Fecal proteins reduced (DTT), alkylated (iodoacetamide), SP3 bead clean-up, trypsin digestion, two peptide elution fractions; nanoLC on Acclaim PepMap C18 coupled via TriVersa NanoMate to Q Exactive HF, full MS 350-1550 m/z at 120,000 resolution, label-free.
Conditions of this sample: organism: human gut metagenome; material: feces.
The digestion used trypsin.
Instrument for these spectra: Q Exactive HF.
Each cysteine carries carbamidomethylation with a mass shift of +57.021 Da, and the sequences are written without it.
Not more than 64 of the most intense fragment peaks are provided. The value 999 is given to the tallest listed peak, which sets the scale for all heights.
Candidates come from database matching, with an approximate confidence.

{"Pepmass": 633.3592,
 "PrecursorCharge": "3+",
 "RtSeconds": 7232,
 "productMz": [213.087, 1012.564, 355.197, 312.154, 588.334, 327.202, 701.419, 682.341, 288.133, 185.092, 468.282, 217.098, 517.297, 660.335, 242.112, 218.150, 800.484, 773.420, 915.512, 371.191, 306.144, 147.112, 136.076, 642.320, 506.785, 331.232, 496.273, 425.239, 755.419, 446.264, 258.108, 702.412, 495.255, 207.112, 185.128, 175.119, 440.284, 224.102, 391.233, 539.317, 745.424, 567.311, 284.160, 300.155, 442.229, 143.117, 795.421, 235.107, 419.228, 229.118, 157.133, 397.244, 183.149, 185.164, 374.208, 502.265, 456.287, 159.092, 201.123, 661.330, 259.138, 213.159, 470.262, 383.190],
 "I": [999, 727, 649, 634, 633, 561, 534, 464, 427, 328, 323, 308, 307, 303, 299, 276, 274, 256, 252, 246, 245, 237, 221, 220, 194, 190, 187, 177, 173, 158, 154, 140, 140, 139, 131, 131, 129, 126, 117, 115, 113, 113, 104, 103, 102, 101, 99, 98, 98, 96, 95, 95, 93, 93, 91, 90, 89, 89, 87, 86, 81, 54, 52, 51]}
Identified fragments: 147.112 y_1, 157.133 int AL-CO, 185.092 int PS, 185.128 int AL, 185.164 int VI-CO, 201.123 y_2-NH3, 207.112 a_2, 213.087 int PD, 213.159 int VI, 217.098 b_2-H2O, 218.150 y_2, 224.102 int PSG-H2O, 229.118 int DI, 235.107 b_2, 242.112 int PSG, 258.108 int AAD, 288.133 b_3-H2O, 300.155 int ADI, 306.144 b_3, 312.154 int PDV, 331.232 y_3, 355.197 int LPSG, 371.191 int IAAD, 391.233 a_4, 419.228 b_4, 425.239 int IPDV, 446.264 y_4, 468.282 int PSGII, 496.273 int PDVIA, 506.785 y_10^2+, 517.297 y_5, 567.311 int PDVIAA, 588.334 y_6, 642.320 b_7-H2O, 660.335 b_7, 701.419 y_7, 745.424 a_8, 773.420 b_8, 800.484 y_8, 915.512 y_9, 1012.564 y_10
Shortlist:
1. FSALPSGIIPDVIAADIAK [very high, 99%]
Error: -0.2 ppm | Matched intensity: 77% | Bond coverage: 15 of 18 | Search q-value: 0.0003 | Observed mass: 1897.056 Da | Order taken from the database: F1-S2, P5-G7